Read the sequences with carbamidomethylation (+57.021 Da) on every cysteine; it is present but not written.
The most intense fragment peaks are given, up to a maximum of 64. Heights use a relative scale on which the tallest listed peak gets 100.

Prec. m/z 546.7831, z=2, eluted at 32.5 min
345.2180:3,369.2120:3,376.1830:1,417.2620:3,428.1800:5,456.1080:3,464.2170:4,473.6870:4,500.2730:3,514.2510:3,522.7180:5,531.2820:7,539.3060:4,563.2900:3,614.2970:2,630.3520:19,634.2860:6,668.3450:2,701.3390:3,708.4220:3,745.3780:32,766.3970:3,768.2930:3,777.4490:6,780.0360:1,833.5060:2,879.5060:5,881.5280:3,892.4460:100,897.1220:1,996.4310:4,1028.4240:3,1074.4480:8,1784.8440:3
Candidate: SIFDVDAGLR (high)
Modifications: none; Monoisotopic mass: 1091.5611 Da; Matched intensity: 62%; Bond coverage: 5 of 9; Protein: AAA+ ATPase domain-containing protein (PDIGIT_LOCUS13814, A0A9W4UR95); Taxon: Periconia digitata; Observed mass: 1091.552 Da
Marked peaks: 345.2180 y3; 376.1830 int(IFD); 531.2820 y5; 630.3520 y6; 745.3780 y7; 892.4460 y8

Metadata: The sample originates from Periconia digitata. Recorded for this sample: strain: Y3 (CNCM I-4278); material: mycelium. Digest: trypsin. Measurements were performed with timsTOF Pro as the instrument.